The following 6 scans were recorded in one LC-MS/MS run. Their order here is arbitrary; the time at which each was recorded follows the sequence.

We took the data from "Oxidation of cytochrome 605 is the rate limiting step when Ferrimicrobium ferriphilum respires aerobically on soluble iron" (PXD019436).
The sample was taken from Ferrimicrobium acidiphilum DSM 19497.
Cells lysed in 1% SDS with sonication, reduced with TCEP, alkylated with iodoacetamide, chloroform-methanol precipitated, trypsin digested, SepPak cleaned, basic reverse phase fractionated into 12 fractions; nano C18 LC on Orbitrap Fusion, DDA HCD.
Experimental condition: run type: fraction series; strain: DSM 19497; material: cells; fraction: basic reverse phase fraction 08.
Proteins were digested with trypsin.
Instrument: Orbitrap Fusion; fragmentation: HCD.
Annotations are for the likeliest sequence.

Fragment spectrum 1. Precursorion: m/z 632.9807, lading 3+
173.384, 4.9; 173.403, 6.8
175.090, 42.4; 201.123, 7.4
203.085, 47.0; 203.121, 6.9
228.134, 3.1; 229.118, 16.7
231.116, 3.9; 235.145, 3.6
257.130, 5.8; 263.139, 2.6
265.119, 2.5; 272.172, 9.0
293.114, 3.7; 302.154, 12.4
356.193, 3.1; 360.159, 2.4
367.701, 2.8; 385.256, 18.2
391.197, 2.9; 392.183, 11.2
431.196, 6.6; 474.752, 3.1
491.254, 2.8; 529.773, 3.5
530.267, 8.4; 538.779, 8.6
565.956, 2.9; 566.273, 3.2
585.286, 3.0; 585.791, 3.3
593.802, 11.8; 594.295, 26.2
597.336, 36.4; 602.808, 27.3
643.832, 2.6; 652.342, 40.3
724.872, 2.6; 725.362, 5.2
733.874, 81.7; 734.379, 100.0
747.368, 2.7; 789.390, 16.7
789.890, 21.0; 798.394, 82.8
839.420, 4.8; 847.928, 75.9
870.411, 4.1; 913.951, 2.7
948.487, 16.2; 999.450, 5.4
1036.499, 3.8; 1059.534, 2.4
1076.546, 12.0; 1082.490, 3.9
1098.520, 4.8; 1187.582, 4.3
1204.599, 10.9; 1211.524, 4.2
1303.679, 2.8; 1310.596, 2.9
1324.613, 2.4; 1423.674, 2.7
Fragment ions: 272.172 y2 +PR, 385.256 y3 +L, 597.336 y5 +PD, 367.701 y6^2+ +H, 948.487 y8 +VD, 474.752 y8^2+, 1076.546 y9 +Q, 538.779 y9^2+, 1204.599 y10 +Q, 602.808 y10^2+, 1303.679 y11 +V, 652.342 y11^2+, 733.874 y12^2+ +Y, 798.394 y13^2+ +E, 847.928 y14^2+ +V, 203.085 b2 +AM, 302.154 b3 +V, 431.196 b4 +E, 529.773 y9-18^2+, 530.267 y9-17^2+, 1187.582 y10-17, 593.802 y10-18^2+, 594.295 y10-17^2+, 643.832 y11-17^2+, 724.872 y12-18^2+, 725.362 y12-17^2+, 789.390 y13-18^2+, 839.420 y14-17^2+, 175.090 a2, 201.123 internal-VE-28, 203.121 internal-MV-28, 228.134 internal-VQ, 229.118 internal-VE, 231.116 internal-MV, 235.145 internal-YV-28, 263.139 internal-YV, 265.119 internal-EY-28, 293.114 internal-EY, 356.193 internal-VQQ, 360.159 internal-MVE, 391.197 internal-YVQ, 392.183 internal-VEY, 491.254 internal-VEYV, 734.379 y12^2+ isotope, 789.890 y13-18^2+ isotope
Sequence: AMVEYVQQVDHPDLPR - confident
RT: 30.1 min

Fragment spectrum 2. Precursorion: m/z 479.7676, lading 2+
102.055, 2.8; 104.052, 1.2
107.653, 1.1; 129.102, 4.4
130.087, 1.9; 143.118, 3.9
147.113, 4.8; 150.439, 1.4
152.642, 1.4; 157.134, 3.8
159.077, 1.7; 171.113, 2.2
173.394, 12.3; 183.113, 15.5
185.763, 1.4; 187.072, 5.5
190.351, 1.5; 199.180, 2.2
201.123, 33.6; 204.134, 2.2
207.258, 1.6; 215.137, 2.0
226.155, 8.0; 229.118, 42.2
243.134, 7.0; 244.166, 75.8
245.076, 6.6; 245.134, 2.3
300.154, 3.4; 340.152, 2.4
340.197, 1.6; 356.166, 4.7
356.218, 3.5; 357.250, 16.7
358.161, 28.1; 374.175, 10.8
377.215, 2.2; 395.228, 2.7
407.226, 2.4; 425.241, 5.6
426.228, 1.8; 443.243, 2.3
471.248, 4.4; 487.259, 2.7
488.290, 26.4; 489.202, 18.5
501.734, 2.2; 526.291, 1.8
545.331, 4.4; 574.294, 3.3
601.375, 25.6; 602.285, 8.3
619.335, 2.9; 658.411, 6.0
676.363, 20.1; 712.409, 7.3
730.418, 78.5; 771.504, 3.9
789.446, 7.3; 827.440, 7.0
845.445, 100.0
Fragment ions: 147.113 y1 +K, 244.166 y2 +P, 357.250 y3 +L, 488.290 y4 +M, 601.375 y5 +I, 730.418 y6 +E, 845.445 y7 +D, 229.118 b2 +LD, 358.161 b3 +E, 471.248 b4 +I, 602.285 b5 +M, 129.102 y1-18, 130.087 y1-17, 226.155 y2-18, 712.409 y6-18, 827.440 y7-18, 340.152 b3-18, 201.123 a2, 574.294 a5, 215.137 internal-EI-28, 243.134 internal-EI, 245.076 internal-DE, 245.134 internal-IM, 356.166 internal-EIM-18, 374.175 internal-EIM, 487.259 internal-EIML, 489.202 internal-DEIM, 102.055 imm. E, 104.052 imm. M
Sequence: LDEIMLPK - confident
RT: 30.7 min

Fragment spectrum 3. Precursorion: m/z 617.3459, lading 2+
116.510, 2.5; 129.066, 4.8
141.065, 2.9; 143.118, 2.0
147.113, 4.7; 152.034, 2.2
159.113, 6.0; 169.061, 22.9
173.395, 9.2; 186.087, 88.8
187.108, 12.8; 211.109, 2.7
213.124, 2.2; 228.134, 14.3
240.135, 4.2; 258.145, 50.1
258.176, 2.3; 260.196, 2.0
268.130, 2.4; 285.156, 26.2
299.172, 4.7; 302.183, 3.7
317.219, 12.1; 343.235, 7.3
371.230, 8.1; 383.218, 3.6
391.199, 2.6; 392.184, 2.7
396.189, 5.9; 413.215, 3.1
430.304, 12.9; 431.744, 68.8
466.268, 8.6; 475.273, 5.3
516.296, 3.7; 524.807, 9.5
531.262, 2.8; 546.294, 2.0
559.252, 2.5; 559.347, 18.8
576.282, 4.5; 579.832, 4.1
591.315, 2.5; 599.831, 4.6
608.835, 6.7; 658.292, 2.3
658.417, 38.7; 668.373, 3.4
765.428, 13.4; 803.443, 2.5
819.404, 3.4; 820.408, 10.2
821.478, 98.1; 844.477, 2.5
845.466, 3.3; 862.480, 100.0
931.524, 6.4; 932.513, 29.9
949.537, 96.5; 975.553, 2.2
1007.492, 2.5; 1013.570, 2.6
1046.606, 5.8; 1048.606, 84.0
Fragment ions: 147.113 y1 +K, 260.196 y2 +L, 317.219 y3 +G, 430.304 y4 +L, 559.347 y5 +E, 658.417 y6 +V, 821.478 y7 +Y, 949.537 y8 +Q, 475.273 y8^2+, 1048.606 y9 +V, 524.807 y9^2+, 186.087 b2 +GQ, 285.156 b3 +V, 413.215 b4 +Q, 576.282 b5 +Y, 931.524 y8-18, 932.513 y8-17, 466.268 y8-18^2+, 516.296 y9-17^2+, 579.832 y10-18^2+, 169.061 b2-17, 268.130 b3-17, 396.189 b4-17, 559.252 b5-17, 608.835 prec-17^2+, 228.134 internal-QV, 391.199 internal-VQY, 392.184 internal-YVE
Sequence: GQVQYVELGLK - confident
RT: 30.7 min

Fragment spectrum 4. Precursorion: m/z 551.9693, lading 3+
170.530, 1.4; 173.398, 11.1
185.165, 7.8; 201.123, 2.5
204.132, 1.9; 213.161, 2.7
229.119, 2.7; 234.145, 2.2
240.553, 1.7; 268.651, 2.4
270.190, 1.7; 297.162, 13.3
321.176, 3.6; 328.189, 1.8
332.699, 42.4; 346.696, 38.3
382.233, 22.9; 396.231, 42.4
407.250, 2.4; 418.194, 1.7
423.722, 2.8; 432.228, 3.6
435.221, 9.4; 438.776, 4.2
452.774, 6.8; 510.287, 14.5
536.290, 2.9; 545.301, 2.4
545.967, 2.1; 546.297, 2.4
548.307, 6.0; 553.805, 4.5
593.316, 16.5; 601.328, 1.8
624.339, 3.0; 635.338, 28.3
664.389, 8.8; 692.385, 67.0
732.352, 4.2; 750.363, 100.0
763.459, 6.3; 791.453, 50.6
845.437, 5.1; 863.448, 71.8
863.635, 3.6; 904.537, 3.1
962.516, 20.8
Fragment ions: 234.145 y2 +SK, 321.176 y3 +S, 435.221 y4 +N, 548.307 y5 +I, 635.338 y6 +S, 750.363 y7 +D, 863.448 y8 +I, 432.228 y8^2+, 962.516 y9 +V, 270.190 b2 +LR, 407.250 b3 +H, 204.132 b3^2+, 536.290 b4 +E, 268.651 b4^2+, 593.316 b5 +G, 297.162 b5^2+, 692.385 b6 +V, 346.696 b6^2+, 791.453 b7 +V, 396.231 b7^2+, 904.537 b8 +I, 452.774 b8^2+, 510.287 b9^2+ +D, 553.805 b10^2+ +S, 418.194 y4-17, 732.352 y7-18, 845.437 y8-18, 664.389 a6, 763.459 a7, 545.967 prec-18^3+, 546.297 prec-17^3+, 185.165 internal-VI-28, 201.123 internal-SI, 213.161 internal-VI, 229.119 internal-ID, 328.189 internal-VID
Sequence: LRHEGVVIDSINSSK - confident
RT: 22.1 min

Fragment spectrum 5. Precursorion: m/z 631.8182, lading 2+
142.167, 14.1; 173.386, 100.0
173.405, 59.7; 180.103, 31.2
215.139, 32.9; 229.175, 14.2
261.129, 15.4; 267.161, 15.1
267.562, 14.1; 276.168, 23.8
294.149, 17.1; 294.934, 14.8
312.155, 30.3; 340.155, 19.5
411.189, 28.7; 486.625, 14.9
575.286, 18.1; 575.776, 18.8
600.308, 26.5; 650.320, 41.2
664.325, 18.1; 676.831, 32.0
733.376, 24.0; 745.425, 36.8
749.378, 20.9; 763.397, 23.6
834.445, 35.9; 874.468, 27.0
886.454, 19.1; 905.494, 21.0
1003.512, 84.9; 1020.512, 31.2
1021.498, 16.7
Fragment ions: 294.149 y2 +M(ox)K, 650.320 y5 +DQI, 763.397 y6 +I, 834.445 y7 +A, 905.494 y8 +A, 1020.512 y9 +D, 340.155 b3-18, 411.189 b4-18, 215.139 a2
Sequence: ELDAAIDQIM(ox)K - confident
RT: 28.7 min

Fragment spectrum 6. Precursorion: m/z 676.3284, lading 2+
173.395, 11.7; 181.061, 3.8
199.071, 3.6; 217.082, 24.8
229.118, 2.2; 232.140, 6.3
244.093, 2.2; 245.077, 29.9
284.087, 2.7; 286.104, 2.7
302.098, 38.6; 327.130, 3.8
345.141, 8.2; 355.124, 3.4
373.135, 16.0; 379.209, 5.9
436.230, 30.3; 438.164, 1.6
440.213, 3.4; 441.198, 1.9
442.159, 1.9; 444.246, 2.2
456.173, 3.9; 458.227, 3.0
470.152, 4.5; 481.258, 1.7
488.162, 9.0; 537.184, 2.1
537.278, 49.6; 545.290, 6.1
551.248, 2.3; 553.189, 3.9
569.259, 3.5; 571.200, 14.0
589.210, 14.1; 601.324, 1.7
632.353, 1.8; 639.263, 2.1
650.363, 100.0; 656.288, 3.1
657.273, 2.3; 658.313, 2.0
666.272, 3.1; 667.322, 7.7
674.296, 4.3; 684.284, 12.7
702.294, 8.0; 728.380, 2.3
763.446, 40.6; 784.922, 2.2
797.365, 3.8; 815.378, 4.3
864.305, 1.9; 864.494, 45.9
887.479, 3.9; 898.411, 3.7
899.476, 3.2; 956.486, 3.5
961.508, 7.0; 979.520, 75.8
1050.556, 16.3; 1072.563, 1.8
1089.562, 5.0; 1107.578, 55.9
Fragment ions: 232.140 y2 +GR, 379.209 y3 +F, 436.230 y4 +G, 537.278 y5 +T, 650.363 y6 +L, 763.446 y7 +I, 864.494 y8 +T, 979.520 y9 +D, 1050.556 y10 +A, 1107.578 y11 +G, 245.077 b2 +DE, 302.098 b3 +G, 373.135 b4 +A, 488.162 b5 +D, 589.210 b6 +T, 702.294 b7 +I, 815.378 b8 +L, 632.353 y6-18, 961.508 y9-18, 481.258 y9-18^2+, 1089.562 y11-18, 545.290 y11-18^2+, 284.087 b3-18, 355.124 b4-18, 470.152 b5-18, 571.200 b6-18, 684.284 b7-18, 797.365 b8-18, 898.411 b9-18, 217.082 a2, 345.141 a4, 674.296 a7, 667.322 prec-18^2+, 244.093 internal-GAD
Sequence: DEGADTILTGFGR - confident
RT: 35.8 min